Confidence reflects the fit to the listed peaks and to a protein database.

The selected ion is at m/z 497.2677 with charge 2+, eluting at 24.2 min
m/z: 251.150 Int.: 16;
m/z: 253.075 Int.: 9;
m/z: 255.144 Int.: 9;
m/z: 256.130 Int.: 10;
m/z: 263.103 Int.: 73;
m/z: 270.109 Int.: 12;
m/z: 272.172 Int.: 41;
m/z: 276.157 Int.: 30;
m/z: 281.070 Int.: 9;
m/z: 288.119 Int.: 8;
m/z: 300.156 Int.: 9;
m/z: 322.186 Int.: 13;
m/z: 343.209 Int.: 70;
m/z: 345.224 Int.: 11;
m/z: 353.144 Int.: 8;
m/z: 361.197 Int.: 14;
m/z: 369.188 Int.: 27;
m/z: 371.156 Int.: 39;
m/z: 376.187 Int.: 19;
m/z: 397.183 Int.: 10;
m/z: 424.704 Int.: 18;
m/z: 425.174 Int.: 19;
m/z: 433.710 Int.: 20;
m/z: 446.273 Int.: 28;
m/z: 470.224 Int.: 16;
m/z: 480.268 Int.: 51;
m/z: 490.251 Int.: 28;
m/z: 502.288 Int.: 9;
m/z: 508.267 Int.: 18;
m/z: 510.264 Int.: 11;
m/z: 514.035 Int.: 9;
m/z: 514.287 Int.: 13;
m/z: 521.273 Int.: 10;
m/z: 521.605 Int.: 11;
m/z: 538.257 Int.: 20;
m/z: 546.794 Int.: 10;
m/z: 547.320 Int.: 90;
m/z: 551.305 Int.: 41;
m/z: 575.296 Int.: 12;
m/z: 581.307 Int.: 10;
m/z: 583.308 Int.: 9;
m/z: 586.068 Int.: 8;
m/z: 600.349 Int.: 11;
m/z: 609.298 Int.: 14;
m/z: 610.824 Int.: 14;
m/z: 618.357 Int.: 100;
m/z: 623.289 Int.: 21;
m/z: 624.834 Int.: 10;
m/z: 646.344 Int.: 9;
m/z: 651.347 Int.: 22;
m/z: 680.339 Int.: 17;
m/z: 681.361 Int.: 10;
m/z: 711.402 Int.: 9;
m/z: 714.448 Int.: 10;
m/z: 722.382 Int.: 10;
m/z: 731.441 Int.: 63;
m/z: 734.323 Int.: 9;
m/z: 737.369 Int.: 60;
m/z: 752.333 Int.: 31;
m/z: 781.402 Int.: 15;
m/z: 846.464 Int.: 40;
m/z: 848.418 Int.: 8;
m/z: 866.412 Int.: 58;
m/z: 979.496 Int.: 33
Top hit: FDLATTLGR
Assignment confidence: high
Mods: none | Chemical formula: C44H72N12O14 | Precursor mass error: -8.3 ppm | Intensity explained: 30% | Cleavages seen: 6 of 8 | Protein match: Glycogen debranching protein GlgX (glgX, A0A7Y4MSJ6) | Protein positions: 352-360 | Precursor neutral mass: 992.521 Da
Fragment ions:
263.103	b2
300.156	internal-DLA
345.224	y3
376.187	b3
446.273	y4
547.320	y5
600.349	y6-H2O
618.357	y6
731.441	y7
846.464	y8
Likely interfering peptide: AASEAHLLKPGTDVLLEGEAHAPR, charge 5, m/z 497.26; its peaks: y2 272.172, y3 343.209, y4 480.268, y5 551.305, b7 680.339, y7 737.369, y8 866.412, y9 979.496

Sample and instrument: Sample source (organism): Myxococcus xanthus. Sample conditions: material: cells; treatment: biotin 100 µM and cephalexin 35 µg/ml; time: 4 h; medium: 1% CTT liquid medium; extract: streptavidin enrichment of biotinylated proteins, on-bead tryptic digest. Digestion of the proteins employed trypsin. Mass spectrometer: Orbitrap Exploris 480. Fragmentation method: HCD.